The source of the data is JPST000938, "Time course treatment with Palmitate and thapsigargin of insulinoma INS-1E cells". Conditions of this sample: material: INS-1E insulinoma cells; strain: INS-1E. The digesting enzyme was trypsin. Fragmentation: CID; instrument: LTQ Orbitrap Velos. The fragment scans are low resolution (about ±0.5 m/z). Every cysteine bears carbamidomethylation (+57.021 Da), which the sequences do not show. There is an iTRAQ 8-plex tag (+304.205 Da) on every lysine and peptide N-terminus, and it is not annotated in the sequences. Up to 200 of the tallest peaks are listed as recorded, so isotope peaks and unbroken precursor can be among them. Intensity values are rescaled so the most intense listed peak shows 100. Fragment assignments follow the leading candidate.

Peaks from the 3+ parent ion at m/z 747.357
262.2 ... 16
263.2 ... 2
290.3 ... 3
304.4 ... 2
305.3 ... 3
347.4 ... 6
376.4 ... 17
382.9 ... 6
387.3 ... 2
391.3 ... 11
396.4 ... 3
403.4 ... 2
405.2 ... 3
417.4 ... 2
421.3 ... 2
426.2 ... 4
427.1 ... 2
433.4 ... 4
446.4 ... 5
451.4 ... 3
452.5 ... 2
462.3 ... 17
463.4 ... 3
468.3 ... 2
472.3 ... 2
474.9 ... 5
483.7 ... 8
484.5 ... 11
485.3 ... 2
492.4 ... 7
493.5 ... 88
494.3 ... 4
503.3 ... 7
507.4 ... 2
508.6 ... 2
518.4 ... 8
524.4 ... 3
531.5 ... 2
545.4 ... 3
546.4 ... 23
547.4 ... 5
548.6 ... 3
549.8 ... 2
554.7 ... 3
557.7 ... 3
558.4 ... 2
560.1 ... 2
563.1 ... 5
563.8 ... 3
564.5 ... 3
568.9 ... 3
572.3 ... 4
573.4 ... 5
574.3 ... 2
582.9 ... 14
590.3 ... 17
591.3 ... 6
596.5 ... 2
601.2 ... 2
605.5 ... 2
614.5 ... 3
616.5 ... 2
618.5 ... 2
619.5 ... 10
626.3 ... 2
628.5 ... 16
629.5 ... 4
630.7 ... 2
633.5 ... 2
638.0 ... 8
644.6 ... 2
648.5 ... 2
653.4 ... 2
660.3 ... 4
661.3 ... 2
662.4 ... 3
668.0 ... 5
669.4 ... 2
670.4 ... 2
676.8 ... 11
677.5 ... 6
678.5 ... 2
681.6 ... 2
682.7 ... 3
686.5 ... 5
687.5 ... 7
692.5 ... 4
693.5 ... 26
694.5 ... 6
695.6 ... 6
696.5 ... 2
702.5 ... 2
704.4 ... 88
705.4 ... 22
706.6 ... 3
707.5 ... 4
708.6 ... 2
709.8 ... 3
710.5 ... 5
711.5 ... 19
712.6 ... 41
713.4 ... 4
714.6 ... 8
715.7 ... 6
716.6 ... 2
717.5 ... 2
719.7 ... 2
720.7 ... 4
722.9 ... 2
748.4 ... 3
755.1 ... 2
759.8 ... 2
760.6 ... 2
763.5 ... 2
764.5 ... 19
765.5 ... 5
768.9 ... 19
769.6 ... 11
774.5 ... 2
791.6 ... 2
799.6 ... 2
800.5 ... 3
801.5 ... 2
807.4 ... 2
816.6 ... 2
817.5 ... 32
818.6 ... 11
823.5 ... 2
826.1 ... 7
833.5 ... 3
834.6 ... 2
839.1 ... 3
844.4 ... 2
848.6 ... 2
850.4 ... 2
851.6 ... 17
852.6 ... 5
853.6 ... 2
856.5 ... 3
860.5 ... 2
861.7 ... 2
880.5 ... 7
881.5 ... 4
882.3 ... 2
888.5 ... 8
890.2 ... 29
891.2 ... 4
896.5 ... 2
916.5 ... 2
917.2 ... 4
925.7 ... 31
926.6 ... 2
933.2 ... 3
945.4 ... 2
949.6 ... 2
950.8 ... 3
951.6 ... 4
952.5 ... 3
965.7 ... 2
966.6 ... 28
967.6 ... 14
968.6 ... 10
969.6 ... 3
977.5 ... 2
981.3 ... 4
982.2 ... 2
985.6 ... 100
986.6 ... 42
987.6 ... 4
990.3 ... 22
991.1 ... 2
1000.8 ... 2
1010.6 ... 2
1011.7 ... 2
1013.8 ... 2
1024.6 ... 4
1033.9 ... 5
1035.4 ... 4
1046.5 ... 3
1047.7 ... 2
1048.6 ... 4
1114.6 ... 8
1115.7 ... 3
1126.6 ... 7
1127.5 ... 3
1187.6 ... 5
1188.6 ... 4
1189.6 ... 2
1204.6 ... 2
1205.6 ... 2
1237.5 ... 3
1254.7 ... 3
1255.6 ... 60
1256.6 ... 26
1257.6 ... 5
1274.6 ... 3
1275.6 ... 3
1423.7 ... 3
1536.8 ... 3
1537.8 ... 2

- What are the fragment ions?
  [(262.2, "y2"), (376.4, "b1"), (391.3, "y3"), (433.4, "b2"), (462.3, "y4"), (463.4, "y4 iso1"), (484.5, "y9-H2O^2"), (493.5, "y9^2"), (546.4, "b3"), (547.4, "b3 iso1"), (572.3, "y5-H2O"), (590.3, "y5"), (591.3, "y5 iso1"), (619.5, "b9-H2O^2"), (628.5, "b9^2"), (676.8, "b10^2"), (693.5, "b4"), (694.5, "b4 iso1"), (704.4, "y6"), (705.4, "y6 iso1"), (712.6, "b11^2"), (764.5, "b5"), (765.5, "b5 iso1"), (768.9, "b12^2"), (817.5, "y7"), (818.6, "y7 iso1"), (833.5, "b6-H2O"), (851.6, "b6"), (852.6, "b6 iso1"), (888.5, "y8"), (890.2, "b14^2"), (925.7, "b15^2"), (966.6, "b7"), (967.6, "b7 iso1"), (985.6, "y9"), (986.6, "y9 iso1"), (990.3, "b16^2"), (1114.6, "y10"), (1115.7, "y10 iso1"), (1126.6, "b8"), (1127.5, "b8 iso1"), (1255.6, "b9"), (1256.6, "b9 iso1"), (1274.6, "y11"), (1275.6, "y11 iso1"), (1423.7, "b11"), (1536.8, "b12"), (1537.8, "b12 iso1")]

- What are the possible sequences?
  AGIM[Oxidation]ASDCEPALNQAESR
Confidence in the match: 0.99
Competing matches: none in contention

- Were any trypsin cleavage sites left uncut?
  None were missed.

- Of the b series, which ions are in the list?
  b1, b2, b3, b4, b5, b6, b7, b8, b9, b10, b11, b12, b14, b15 and b16.

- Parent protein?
  Neurochondrin (Ncdn, O35095, Rattus norvegicus), residues 15 to 32.

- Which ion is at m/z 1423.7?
  Peak m/z 1423.7 -> b11: the first 11 residues (AGIMASDCEPA), charge 1+.